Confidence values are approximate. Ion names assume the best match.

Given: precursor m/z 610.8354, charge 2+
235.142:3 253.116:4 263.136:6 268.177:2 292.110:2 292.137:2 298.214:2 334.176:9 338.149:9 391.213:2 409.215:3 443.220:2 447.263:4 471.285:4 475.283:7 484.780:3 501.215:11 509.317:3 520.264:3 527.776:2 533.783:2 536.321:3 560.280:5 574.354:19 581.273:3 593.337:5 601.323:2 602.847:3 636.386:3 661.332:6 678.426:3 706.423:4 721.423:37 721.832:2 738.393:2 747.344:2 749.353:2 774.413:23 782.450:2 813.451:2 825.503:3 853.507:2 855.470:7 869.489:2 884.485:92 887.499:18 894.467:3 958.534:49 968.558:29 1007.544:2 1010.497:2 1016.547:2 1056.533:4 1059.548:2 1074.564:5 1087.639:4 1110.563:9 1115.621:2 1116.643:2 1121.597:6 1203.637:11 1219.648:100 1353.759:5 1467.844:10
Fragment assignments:
y2 +FS 253.116
y5 +HGI 560.280
y6 +T 661.332
y7 +L 774.413
y8 +I 887.499
y9 +A 958.534
y10 +Y 1121.597
b2 +VY 263.136
b3 +A 334.176
b4 +I 447.263
b8 855.470
b9 +I 968.558
b9++ 484.780
b10 +F 1115.621
y8-H2O 869.489
a2 235.142
int AIL 298.214
Leading candidate: VYAILTHGIFS
Confidence: very strong
Theoretical neutral mass: 1219.6601 Da | Mass error: -3.2 ppm | Cleavages seen: 9 of 10 | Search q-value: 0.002 | Observed mass: 1219.656 Da | Specificity: one end was not made by the enzyme | Residues whose order the peaks leave open: H7-G8

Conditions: The sample analysed here came from Mus musculus. Sample details: material: kidney. Digestion of the proteins employed trypsin. Instrument: timsTOF Pro. The software merged each recognised isotope cluster into one peak at charge 1.